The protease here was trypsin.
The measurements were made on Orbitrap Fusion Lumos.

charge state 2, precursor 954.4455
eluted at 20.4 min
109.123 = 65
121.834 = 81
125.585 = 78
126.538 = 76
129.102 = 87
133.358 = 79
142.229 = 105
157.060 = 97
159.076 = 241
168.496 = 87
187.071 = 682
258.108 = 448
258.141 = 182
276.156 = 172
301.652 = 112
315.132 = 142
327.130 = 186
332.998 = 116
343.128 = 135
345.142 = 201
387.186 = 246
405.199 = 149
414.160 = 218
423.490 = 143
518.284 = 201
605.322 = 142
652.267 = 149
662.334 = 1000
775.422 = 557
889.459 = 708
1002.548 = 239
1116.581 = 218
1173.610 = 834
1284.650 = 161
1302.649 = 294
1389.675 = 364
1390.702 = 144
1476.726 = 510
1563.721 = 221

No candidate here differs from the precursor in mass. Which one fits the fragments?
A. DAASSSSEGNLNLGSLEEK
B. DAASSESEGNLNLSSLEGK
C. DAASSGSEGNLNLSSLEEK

Chosen: A (DAASSSSEGNLNLGSLEEK).

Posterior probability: 0.99
Assignments:
- y1-H2O, 129.102
- a2, 159.076
- b2, 187.071
- b3, 258.108
- y2-H2O, 258.141
- y2, 276.156
- b4-H2O, 327.130
- b4, 345.142
- y3-H2O, 387.186
- y3, 405.199
- b5-H2O, 414.160
- y4, 518.284
- y5, 605.322
- y6, 662.334
- y7, 775.422
- y8, 889.459
- y9, 1002.548
- y10, 1116.581
- y11, 1173.610
- y12-H2O, 1284.650
- y12, 1302.649
- y13, 1389.675
- y14, 1476.726
- y15, 1563.721